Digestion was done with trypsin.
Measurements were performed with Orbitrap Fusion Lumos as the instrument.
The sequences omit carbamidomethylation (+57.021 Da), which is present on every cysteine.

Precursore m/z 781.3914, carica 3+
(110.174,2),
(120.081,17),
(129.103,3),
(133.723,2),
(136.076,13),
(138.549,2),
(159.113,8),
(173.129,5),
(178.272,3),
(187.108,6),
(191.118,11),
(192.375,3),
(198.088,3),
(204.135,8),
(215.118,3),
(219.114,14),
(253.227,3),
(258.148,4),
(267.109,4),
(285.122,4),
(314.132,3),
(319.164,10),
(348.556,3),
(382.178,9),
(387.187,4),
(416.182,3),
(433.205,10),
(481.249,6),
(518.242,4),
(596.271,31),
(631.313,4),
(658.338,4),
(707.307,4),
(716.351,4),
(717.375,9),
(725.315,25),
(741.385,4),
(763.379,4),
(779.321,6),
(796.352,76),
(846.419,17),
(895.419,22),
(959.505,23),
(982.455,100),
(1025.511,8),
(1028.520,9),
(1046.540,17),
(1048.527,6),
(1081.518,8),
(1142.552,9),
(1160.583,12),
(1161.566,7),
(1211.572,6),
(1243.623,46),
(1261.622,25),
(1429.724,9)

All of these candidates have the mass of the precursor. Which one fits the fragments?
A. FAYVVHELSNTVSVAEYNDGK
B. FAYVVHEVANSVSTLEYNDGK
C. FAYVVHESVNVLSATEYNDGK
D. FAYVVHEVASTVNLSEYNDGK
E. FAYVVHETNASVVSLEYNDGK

A, namely FAYVVHELSNTVSVAEYNDGK.

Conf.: 90%
Explained peaks: 120.081 imm F, 129.103 y1-H2O, 136.076 imm Y, 187.108 y2-NH3, 191.118 a2, 204.135 y2, 219.114 b2, 258.148 int(SVA), 267.109 int(HE), 319.164 y3, 382.178 b3, 387.187 int(SVAE), 416.182 y4-NH3, 433.205 y4, 481.249 b4, 596.271 y5, 631.313 b11²⁺, 707.307 y6-H2O, 717.375 b6, 725.315 y6, 779.321 y7-NH3, 796.352 y7, 846.419 b7, 895.419 y8, 959.505 b8, 982.455 y9, 1028.520 b9-H2O, 1046.540 b9, 1081.518 y10, 1160.583 b10, 1243.623 b11-H2O, 1261.622 b11, 1429.724 b13-H2O